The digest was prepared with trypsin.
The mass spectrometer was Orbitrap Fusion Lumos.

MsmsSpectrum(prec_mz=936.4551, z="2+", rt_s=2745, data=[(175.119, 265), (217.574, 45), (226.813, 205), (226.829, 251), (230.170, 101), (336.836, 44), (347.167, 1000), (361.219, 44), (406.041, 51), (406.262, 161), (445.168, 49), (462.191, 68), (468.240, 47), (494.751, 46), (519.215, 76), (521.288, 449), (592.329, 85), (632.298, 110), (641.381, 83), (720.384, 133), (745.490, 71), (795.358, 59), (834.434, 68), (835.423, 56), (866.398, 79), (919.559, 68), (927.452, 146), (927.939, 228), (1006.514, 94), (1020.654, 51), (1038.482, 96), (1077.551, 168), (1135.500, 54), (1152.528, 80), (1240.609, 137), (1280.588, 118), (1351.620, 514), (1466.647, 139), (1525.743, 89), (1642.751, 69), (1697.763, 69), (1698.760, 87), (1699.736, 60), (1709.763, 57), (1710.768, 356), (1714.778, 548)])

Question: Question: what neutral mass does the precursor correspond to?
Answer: First m/z − 1.00728, then × 2: 1870.896 Da.

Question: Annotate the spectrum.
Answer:
- y3, 347.167
- y13, 1351.620
- b2, 521.288
- y1, 175.119
- p-NH3++, 927.939
- b8, 1077.551
- b1, 406.262
- p-H2O++, 927.452
- y14, 1466.647
- b9, 1240.609
- b4, 720.384
- y12, 1280.588
- y6, 632.298
- y10, 1038.482
- b7, 1006.514
- b12, 1525.743
- b3, 592.329
- y11, 1152.528
- y8, 866.398
- y5, 519.215
- y4, 462.191
- b5, 834.434
- y7, 795.358
- y11-NH3, 1135.500
- y4-NH3, 445.168

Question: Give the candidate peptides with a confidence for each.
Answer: [TMTpro]-TDAQNTAAYIGN[Deamidated]GDR
ID confidence: near certain
Other contenders: nothing close

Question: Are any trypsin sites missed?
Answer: Missed sites: 0.

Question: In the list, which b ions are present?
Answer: b1, b2, b3, b4, b5, b7, b8, b9 and b12.

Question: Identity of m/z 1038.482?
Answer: m/z 1038.482, ion y10, the last 10 residues (TAAYIGNGDR), charge 1+.